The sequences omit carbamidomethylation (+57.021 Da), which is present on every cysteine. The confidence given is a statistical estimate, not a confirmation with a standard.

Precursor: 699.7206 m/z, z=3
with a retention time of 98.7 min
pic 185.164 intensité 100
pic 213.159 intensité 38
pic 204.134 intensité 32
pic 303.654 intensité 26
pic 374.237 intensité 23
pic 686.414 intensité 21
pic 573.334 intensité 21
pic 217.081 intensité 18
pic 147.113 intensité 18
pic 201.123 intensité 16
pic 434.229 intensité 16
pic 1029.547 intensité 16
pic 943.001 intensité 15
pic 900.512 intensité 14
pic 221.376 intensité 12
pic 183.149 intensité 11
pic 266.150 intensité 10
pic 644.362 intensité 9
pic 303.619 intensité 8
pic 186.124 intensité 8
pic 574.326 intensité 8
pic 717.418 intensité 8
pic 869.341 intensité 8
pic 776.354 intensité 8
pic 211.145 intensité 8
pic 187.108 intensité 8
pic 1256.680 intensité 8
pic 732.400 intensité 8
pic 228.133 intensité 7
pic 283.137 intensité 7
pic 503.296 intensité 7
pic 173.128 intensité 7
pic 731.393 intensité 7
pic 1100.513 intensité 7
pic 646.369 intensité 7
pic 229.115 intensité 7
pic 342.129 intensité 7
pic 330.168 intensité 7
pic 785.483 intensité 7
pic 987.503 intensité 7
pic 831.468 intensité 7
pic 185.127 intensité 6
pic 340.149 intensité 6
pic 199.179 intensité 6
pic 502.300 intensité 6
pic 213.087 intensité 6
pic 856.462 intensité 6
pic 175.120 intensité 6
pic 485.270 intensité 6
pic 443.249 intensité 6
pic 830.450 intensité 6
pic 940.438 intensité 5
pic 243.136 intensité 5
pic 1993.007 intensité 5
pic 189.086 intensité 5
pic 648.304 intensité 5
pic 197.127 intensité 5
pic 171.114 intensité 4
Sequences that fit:
1. VISELNGKNIEDVIAQGIGK, probability 0.99
Modifications: none
Theoretical neutral mass: 2096.1477 Da
Mass error: -3.7 ppm
Explained intensity: 61%
Cleavages seen: 11 of 19
Protein match: Large ribosomal subunit protein P2 (RPLP2, P05387)
Protein positions: 42-61
Neutral mass: 2096.140 Da
Stretches of unproven order: V1-I2, S3-K8, N9-I10, G17-I18
What each peak is: 185.164 = a2+ | 213.159 = b2+ | 204.134 = y2+ | 374.237 = y4+ | 686.414 = y7+ | 573.334 = y6+ | 217.081 = internal SE | 147.113 = y1+ | 201.123 = internal IS | 1029.547 = y10+ | 943.001 = y18++ | 900.512 = y9+ | 186.124 = y2-H2O+ | 187.108 = y2-NH3+ | 1256.680 = y12+ | 228.133 = internal LN | 173.128 = internal IS-CO | 785.483 = y8+ | 185.127 = internal IA | 502.300 = y5+ | 485.270 = y5-NH3+ | 443.249 = internal ISEL | 243.136 = y5-NH3++ | 189.086 = internal SE-CO | 171.114 = internal GI

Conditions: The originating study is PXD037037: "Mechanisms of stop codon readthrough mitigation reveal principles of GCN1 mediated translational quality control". The study's record names Caenorhabditis elegans and Homo sapiens. Digestion protease: trypsin. Fragmentation was carried out by HCD, with Q Exactive HF as the instrument.